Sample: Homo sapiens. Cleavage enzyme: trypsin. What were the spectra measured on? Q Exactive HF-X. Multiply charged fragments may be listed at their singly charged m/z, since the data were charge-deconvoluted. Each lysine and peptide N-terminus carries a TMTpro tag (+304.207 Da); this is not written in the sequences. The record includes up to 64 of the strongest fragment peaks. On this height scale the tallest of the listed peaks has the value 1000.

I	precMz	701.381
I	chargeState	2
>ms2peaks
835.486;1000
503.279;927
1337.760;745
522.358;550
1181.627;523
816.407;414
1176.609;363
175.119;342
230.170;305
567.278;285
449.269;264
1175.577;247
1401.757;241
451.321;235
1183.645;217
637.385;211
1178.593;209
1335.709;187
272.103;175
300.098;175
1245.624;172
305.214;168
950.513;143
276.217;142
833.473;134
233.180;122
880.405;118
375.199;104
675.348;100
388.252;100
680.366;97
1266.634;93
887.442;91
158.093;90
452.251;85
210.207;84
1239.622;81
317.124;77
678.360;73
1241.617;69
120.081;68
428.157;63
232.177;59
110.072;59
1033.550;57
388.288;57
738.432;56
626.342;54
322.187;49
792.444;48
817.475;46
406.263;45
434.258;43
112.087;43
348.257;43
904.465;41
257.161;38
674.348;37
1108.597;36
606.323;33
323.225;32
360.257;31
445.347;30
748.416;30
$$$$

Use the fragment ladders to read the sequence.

Precursor (2+) at m/z 701.381: neutral mass 1400.747 Da.

y ions, from the C-terminus, starting at water plus a proton (19.018):
y1 451.321: +432.303 = K(+304.21)
y2 522.358: +71.037 = A
y3 637.385: +115.027 = D
y4 738.432: +101.047 = T
y5 835.486: +97.054 = P
y6 950.513: +115.027 = D
From the last y ion up to MH+: 451.24 = M(+15.99) with the terminal +304.21

b series read N-terminus first; origin at a proton (1.007):
b1 452.251: +451.244 = M(+15.99) with the terminal +304.21
b2 567.278: +115.027 = D
b? 880.405: +313.127 = a gap that this step does not resolve
Last b ion to MH+ minus water: 503.34 = a gap (could be A + K(+304.21), in either order)

Matched to M(ox)DPTDAK, 1400.747 Da calc.

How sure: almost certain
Fragment matches:
305.214 whole tag
451.321 y1+
452.251 b1+
503.279 b2-CH4SO+
522.358 y2+
567.278 b2+
637.385 y3+
738.432 y4+
816.407 b5-CH4SO+
817.475 y5-H2O+
835.486 y5+
880.405 b5+
887.442 b6-CH4SO+
950.513 y6+
1401.757 parent+